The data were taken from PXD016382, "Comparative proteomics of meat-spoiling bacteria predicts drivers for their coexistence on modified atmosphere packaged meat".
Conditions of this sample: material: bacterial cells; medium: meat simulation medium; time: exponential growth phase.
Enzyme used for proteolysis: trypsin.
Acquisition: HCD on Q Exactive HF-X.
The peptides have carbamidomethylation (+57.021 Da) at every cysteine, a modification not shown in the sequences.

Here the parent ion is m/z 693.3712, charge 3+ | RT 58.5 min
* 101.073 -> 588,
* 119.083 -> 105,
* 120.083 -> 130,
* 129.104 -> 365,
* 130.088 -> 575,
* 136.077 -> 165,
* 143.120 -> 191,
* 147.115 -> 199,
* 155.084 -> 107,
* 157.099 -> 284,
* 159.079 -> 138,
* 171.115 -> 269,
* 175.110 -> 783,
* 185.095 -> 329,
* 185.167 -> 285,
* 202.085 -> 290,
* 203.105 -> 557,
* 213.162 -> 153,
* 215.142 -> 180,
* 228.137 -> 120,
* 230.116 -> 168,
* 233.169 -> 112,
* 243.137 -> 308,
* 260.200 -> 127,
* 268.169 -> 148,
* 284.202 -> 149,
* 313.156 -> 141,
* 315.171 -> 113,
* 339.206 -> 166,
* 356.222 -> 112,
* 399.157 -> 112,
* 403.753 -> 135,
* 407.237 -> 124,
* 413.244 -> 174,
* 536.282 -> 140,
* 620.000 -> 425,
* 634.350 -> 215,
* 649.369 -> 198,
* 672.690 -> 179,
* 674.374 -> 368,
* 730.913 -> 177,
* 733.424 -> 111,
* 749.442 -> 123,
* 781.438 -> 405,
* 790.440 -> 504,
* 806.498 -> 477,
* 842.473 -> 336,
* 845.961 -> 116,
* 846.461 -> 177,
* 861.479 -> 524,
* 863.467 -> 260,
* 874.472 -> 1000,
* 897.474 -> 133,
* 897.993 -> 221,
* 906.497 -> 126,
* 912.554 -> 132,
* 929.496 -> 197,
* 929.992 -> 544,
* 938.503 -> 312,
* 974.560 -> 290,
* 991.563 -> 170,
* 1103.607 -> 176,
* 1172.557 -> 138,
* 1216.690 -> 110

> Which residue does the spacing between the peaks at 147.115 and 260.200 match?
The two peaks differ by 113.085; this matches leucine or isoleucine (L/I), residue mass 113.084.

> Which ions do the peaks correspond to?
immonium Q 101.073, y1-H2O 129.104, y1-NH3 130.088, y1 147.115, a2 175.110, b2-H2O 185.095, int VI-CO 185.167, b2 203.105, int VI 213.162, int TI 215.142, int TQ 230.116, int IE 243.137, y2 260.200, b3-H2O 313.156, y3 407.237, y4 536.282, y5 649.369, y11^2 674.374, y12^2 730.913, y13-CH4SO^2 749.442, y13^2 781.438, y15-CH4SO^2 842.473, y14^2 845.961, y14^2 M+1 846.461, y7 863.467, y15^2 874.472, y16-CH4SO^2 906.497, y16-H2O^2 929.496, y16-NH3^2 929.992, y16^2 938.503, y8 991.563

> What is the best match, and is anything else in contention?
TTQGETIDQLKDVIEM(ox)IK - 99%
Looks chimeric with: AVLELAGVADITSK/2 at m/z 693.91, with b2 171.115, b3 284.202, b4 413.244, y6 634.350, y7 733.424, y8 790.440, y9 861.479, y10 974.560, y11 1103.607, y12 1216.690